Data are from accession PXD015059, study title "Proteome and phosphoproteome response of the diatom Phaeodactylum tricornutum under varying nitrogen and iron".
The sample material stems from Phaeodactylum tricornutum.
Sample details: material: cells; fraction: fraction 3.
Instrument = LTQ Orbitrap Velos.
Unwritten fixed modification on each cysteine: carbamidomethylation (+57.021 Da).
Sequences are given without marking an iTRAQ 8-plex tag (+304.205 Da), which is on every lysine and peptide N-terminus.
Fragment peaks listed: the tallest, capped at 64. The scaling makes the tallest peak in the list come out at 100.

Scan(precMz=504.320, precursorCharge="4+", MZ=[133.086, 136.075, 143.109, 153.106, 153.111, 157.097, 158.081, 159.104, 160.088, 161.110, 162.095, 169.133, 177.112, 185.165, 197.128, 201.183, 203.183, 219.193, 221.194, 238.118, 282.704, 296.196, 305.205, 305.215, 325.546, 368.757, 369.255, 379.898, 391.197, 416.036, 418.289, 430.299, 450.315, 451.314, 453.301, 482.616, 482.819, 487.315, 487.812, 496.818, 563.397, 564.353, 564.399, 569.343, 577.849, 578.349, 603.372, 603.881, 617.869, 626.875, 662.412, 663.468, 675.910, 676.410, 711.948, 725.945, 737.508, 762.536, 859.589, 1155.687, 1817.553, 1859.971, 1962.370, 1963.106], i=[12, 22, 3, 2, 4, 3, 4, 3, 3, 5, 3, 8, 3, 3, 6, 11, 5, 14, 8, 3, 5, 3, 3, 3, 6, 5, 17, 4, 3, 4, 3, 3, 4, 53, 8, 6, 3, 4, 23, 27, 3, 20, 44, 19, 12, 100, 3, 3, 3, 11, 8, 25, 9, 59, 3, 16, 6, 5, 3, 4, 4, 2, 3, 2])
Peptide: KPASYPVVLK
Probability correct: 0.99
Chemical formula: C74[13C]21H160N21[15N]3O22
What each peak is: y1 at 451.314, y2 at 564.399, y2^2 at 282.704, y3 at 663.468, y4 at 762.536, y5 at 859.589, y5^2 at 430.299, b1 at 737.508, b1^2 at 369.255, b3^2 at 453.301, b4^2 at 496.818, b5 at 1155.687, b5^2 at 578.349, b6^2 at 626.875, b7^2 at 676.410, b8^2 at 725.945, b4-H2O^2 at 487.812, b5-H2O^2 at 569.343, b6-H2O^2 at 617.869, int. PV-CO at 169.133, int. PV at 197.128, int. PVV at 296.196, Imm-Y at 136.075, whole tag at 305.215